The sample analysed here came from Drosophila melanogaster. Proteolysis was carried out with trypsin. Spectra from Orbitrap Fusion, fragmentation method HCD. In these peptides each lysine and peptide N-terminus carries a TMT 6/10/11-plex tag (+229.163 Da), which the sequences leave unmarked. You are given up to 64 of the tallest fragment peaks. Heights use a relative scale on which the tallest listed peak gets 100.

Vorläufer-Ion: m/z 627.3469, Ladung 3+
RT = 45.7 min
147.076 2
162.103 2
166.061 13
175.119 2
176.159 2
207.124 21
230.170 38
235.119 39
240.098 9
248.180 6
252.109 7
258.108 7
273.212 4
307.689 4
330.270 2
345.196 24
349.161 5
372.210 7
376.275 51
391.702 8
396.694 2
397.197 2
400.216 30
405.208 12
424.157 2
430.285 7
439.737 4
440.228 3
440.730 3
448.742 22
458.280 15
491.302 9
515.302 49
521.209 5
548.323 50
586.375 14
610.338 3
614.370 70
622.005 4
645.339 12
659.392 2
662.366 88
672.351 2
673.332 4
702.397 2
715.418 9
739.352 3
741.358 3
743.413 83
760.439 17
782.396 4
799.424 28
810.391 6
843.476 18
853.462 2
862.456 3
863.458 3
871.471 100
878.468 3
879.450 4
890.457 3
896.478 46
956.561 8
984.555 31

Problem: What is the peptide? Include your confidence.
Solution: DIGVEQLPHNGDK
Reliability: high

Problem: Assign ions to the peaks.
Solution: 207.12 int PH-CO, 230.17 cleaved tag, 235.12 int PH, 240.10 int EQ-H2O, 252.11 int HN, 258.11 int EQ, 345.20 b1, 349.16 int PHN, 376.28 y1, 391.70 y5-NH3^2+, 400.22 y5^2+, 424.16 int HNGD, 430.29 a2, 439.74 y6-H2O^2+, 440.23 y6-NH3^2+, 448.74 y6^2+, 458.28 b2, 491.30 y2, 515.30 b3, 521.21 int PHNGD, 548.32 y3, 586.38 a4, 614.37 b4, 645.34 y4-NH3, 662.37 y4, 715.42 a5, 743.41 b5, 782.40 y5-NH3, 799.42 y5, 843.48 a6, 853.46 b6-H2O, 871.47 b6, 878.47 y6-H2O, 879.45 y6-NH3, 896.48 y6, 956.56 a7, 984.56 b7

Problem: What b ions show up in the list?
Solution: b1, b2, b3, b4, b5, b6 and b7.